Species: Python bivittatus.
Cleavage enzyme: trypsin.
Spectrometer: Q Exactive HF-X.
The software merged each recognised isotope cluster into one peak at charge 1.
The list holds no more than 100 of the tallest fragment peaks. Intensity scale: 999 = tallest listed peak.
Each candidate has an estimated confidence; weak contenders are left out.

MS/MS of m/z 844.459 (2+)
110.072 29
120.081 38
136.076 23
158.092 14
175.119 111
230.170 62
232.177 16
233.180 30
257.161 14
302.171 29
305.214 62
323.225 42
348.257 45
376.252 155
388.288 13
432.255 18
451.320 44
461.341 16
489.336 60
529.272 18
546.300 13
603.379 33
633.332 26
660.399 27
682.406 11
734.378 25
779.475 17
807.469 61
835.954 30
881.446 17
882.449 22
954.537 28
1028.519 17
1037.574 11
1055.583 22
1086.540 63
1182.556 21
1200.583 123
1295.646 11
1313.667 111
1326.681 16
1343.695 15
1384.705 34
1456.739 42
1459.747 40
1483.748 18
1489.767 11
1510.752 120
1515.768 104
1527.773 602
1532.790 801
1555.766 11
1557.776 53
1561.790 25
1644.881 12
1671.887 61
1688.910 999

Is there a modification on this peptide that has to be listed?
Affirmative: a TMTpro tag on the N-terminus.

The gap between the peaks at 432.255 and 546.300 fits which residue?
With a residue mass of 114.043, asparagine (N) matches the gap of 114.045.

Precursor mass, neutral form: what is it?
1686.903 Da = 2 × (m/z − 1.00728).

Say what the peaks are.
- b1, 376.252
- y1, 175.119
- tag ion, 305.214
- b5, 807.469
- b2, 489.336
- a1, 348.257
- F immonium, 120.081
- b3, 603.379
- b6, 954.537
- b4, 660.399
- y6, 633.332
- y7, 734.378
- b7, 1055.583
- y11-NH3, 1182.556
- y5-NH3, 529.272
- y4, 432.255
- y9, 1028.519
- y8, 881.446
- a5, 779.475
- a2, 461.341
- b10, 1343.695
- y2-NH3, 257.161
- y1-NH3, 158.092
- y5, 546.300
- y12-NH3, 1295.646
- b7-H2O, 1037.574

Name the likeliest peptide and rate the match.
(+304.21)-AINGFFTSNSAVR, confident

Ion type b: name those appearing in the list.
b1, b2, b3, b4, b5, b6, b7 and b10.

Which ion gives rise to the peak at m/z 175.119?
m/z 175.119 is due to y1, that is, the last residue (R), charge 1+.

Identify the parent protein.
26S proteasome non-ATPase regulatory subunit 3 (PSMD3, A0A9F5MX80), residues 103 to 115.